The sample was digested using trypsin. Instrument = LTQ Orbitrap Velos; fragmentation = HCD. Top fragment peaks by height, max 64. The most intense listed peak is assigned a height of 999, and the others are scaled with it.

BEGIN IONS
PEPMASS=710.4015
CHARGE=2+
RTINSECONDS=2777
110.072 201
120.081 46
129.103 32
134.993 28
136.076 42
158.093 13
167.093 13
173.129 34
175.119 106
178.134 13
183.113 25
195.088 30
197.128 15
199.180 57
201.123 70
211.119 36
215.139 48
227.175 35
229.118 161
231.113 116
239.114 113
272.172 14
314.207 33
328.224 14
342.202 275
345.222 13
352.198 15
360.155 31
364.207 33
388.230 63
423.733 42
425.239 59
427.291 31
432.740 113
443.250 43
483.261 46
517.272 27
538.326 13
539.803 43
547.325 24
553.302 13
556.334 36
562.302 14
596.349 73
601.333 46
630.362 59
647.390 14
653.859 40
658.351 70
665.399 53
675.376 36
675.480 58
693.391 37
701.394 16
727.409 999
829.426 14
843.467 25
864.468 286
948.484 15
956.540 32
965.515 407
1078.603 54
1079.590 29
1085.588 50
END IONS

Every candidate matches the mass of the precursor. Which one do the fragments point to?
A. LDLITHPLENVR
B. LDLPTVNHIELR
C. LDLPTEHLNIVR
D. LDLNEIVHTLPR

A = LDLITHPLENVR.

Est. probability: 99%
Identified fragments:
* 110.072 = imm H
* 158.093 = y1-NH3
* 175.119 = y1
* 197.128 = int. IT-H2O
* 199.180 = int. LI-CO
* 201.123 = a2
* 211.119 = int. TH-CO
* 215.139 = int. IT
* 227.175 = int. LI
* 229.118 = b2
* 239.114 = int. TH
* 314.207 = a3
* 328.224 = int. LIT
* 342.202 = b3
* 352.198 = int. ITH
* 364.207 = y6++
* 388.230 = y3
* 423.733 = y7-H2O++
* 432.740 = y7++
* 443.250 = int. DLIT
* 483.261 = y8++
* 517.272 = y4
* 538.326 = b5-H2O
* 539.803 = y9++
* 553.302 = int. PLENV
* 556.334 = b5
* 596.349 = y10++
* 630.362 = y5
* 653.859 = y11++
* 665.399 = a6
* 675.376 = b6-H2O
* 693.391 = b6
* 701.394 = p-H2O++
* 727.409 = y6
* 864.468 = y7
* 948.484 = y8-NH3
* 965.515 = y8
* 1078.603 = y9